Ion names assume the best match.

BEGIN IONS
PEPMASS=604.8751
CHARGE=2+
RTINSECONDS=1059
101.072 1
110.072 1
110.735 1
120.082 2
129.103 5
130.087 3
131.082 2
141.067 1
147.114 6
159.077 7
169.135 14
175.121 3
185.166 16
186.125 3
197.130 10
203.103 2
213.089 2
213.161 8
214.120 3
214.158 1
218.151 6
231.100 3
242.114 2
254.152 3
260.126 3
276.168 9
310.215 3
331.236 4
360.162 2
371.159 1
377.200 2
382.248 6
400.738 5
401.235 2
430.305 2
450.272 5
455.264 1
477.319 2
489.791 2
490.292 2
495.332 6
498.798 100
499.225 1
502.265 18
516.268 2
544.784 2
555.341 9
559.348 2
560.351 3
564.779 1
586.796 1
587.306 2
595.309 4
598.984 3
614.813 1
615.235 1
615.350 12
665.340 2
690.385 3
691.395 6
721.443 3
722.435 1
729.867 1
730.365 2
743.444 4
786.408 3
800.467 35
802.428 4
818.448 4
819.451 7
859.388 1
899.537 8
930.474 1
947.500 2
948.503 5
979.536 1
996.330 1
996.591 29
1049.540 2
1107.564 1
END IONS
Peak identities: 169.14 internal-PV-CO, 175.12 y1, 185.17 a2, 186.13 internal-GK, 197.13 internal-PV, 203.10 internal-ET-CO, 213.09 internal-ET-H2O, 213.16 b2, 231.10 internal-ET, 254.15 internal-PVG, 276.17 y2, 310.22 b3, 382.25 internal-PVGK, 400.74 y7²⁺, 450.27 y8²⁺, 489.79 y9-H2O²⁺, 490.29 y9-H2O²⁺ 13C, 495.33 internal-PVGKL, 498.80 y9²⁺, 502.27 y4, 555.34 y10²⁺, 615.35 y5, 743.44 y6, 800.47 y7, 899.54 y8, 996.59 y9
ID: VLPVGKLPETR
Reliability: 0.99
Mods: none
Calculated monoisotopic mass: 1207.7289 Da
Backbone bonds with an ion: 9 of 10
Source protein: N-acetyl-gamma-glutamyl-phosphate reductase (argC, A0A4P6HQL1)
Position in protein: 279-289
Neutral mass: 1207.736 Da
Further peaks fit a co-eluting peptide: TGTEQMEVLAK/2 at m/z 603.81, with 147.11 y1, 159.08 b2, 218.15 y2, 260.13 b3, 331.24 y3, 430.31 y4, 559.35 y5, 690.39 y6, 818.45 y7

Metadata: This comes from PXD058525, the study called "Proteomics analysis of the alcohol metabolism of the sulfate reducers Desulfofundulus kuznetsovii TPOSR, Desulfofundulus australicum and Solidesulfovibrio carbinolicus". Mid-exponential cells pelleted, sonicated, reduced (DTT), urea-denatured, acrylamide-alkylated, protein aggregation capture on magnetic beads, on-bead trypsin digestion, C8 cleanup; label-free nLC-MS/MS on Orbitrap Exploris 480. The sample: material: cells; genotype: wild type; treatment: electron donor: ethanol; dose: 20 mM; medium: sulfate basal medium with cobalt and vitamin B12; time: mid-exponential phase. The peptides result from digestion with trypsin. Instrument and fragmentation method: Orbitrap Exploris 480, HCD.